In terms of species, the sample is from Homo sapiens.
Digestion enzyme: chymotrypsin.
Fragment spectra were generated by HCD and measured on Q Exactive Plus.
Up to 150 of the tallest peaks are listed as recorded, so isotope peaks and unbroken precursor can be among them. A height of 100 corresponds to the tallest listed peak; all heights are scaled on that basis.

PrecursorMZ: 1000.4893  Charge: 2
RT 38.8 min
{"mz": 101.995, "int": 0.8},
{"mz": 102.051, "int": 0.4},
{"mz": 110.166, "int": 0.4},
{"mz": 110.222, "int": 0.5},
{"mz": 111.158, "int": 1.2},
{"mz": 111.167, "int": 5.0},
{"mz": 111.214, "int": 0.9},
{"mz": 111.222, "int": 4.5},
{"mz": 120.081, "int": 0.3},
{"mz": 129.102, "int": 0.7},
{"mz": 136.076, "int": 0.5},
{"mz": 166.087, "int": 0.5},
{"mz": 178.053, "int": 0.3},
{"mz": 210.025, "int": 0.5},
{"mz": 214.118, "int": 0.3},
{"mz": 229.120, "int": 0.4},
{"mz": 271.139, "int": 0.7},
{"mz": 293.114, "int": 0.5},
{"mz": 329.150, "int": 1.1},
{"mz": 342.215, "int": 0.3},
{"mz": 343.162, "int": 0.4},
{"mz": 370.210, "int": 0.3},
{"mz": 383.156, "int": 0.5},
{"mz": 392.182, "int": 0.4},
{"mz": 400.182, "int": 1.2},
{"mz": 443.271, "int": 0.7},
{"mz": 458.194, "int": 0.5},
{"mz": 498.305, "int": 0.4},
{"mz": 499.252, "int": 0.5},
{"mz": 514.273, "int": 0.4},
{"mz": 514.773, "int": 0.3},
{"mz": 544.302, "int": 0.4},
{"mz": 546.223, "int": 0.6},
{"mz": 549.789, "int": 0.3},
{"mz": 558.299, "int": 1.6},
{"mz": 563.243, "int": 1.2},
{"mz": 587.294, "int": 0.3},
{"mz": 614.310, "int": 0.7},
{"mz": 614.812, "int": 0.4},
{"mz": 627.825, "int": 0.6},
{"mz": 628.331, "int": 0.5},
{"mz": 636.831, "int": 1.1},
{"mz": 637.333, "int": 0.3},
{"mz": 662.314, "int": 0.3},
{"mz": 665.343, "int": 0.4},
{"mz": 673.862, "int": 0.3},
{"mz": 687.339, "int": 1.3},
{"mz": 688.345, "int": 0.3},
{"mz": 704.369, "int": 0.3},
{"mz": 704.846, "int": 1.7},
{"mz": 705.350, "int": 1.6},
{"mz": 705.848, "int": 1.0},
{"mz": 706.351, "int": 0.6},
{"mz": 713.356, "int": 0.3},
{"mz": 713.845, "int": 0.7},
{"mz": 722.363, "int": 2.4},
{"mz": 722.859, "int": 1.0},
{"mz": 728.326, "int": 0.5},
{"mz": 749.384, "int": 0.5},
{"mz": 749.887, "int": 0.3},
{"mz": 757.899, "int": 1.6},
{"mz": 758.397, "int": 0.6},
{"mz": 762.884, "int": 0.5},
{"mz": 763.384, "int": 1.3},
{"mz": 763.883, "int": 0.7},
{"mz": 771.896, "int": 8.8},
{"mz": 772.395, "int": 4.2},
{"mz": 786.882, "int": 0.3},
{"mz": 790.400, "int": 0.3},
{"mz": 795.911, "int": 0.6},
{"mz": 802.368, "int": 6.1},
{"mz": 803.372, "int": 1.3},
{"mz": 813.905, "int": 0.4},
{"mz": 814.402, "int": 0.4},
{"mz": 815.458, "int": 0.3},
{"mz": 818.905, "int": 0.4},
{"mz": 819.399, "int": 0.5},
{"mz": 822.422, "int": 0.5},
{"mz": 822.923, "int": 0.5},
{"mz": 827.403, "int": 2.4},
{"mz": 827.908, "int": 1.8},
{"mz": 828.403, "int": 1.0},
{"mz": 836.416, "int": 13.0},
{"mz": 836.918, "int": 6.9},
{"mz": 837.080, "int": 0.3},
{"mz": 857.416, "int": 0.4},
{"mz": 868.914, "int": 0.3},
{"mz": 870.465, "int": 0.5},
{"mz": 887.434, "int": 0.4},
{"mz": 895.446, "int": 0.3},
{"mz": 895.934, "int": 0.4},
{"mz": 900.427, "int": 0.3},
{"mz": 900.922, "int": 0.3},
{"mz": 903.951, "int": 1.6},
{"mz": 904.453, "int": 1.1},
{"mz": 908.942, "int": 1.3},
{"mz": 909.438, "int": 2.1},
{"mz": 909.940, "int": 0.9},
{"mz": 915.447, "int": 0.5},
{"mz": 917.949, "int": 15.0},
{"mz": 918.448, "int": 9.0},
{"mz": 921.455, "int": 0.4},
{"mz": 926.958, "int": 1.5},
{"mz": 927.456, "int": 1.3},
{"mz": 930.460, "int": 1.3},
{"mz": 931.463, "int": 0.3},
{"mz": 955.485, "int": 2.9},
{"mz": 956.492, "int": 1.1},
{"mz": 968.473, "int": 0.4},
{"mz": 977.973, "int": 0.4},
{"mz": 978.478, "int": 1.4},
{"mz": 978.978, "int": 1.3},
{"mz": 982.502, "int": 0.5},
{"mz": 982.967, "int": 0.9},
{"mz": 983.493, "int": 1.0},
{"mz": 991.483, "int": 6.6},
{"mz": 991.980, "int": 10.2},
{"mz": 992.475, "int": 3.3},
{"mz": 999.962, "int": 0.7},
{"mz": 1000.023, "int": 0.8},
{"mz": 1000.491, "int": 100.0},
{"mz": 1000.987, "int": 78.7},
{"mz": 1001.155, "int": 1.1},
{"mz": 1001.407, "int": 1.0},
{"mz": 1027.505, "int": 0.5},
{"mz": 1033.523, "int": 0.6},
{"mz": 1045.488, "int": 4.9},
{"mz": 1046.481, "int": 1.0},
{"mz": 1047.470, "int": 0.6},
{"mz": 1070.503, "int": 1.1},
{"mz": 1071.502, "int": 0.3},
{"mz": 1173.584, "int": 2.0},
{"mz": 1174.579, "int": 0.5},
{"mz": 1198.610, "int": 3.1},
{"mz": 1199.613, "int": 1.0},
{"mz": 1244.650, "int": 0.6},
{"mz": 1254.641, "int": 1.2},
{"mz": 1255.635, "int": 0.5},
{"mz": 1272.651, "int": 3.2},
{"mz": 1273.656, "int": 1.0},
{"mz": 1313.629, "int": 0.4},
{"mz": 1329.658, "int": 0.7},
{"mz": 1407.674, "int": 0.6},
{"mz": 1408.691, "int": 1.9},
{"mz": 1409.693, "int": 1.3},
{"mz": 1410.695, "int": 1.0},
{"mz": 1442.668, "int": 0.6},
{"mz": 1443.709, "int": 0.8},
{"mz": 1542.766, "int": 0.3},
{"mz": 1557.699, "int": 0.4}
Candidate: TGKRDEDKDKVGNVEYF, probability 99%
Modified residues: none
Elemental formula: C86H134N24O31
Intensity explained: 84%
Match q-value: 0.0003
From protein: Sodium/potassium-transporting ATPase subunit beta-1 (ATP1B1, P05026)
Residues: 214-230
Taxon: Homo sapiens
Observed mass: 1998.964 Da
Identified fragments: 120.08 = Imm-F; 136.08 = Imm-Y; 166.09 = y1; 214.12 = internal NV; 229.12 = internal VE; 271.14 = internal VGN; 293.11 = internal EY; 329.15 = y2; 343.16 = internal NVE; 370.21 = internal VGNV; 392.18 = internal VEY; 400.18 = internal GNVE; 443.27 = b4; 458.19 = y3; 558.30 = b5; 587.29 = b10++; 627.83 = b11-H2O++; 628.33 = b11-H2O++ isotope; 636.83 = b11++; 637.33 = b11++ isotope; 665.34 = b12++; 687.34 = b6; 688.35 = b6 isotope; 713.36 = b13-H2O++; 713.85 = b13-NH3++; 722.36 = b13++; 722.86 = b13++ isotope; 728.33 = y6; 762.88 = b14-H2O++; 763.38 = b14-NH3++; 763.88 = b14-NH3++ isotope; 771.90 = b14++; 772.40 = b14++ isotope; 802.37 = b7; 803.37 = b7 isotope; 827.40 = y7; 828.40 = y7 isotope; 836.42 = b15++; 836.92 = b15++ isotope; 857.42 = y14++; 908.94 = b16-H2O++; 909.44 = b16-NH3++; 909.94 = b16-NH3++ isotope; 917.95 = b16++; 918.45 = b16++ isotope; 921.46 = y15++; 930.46 = b8; 931.46 = b8 isotope; 955.49 = y8; 956.49 = y8 isotope; 991.48 = precursor-H2O++; 991.98 = precursor-NH3++; 992.48 = precursor-NH3++ isotope; 1000.49 = precursor++; 1000.99 = precursor++ isotope; 1045.49 = b9; 1070.50 = y9; 1071.50 = y9 isotope; 1173.58 = b10; 1174.58 = b10 isotope; 1198.61 = y10; 1199.61 = y10 isotope; 1244.65 = a11; 1254.64 = b11-H2O; 1255.64 = b11-H2O isotope; 1272.65 = b11; 1273.66 = b11 isotope; 1313.63 = y11; 1329.66 = b12; 1442.67 = y12; 1443.71 = b13; 1542.77 = b14; 1557.70 = y13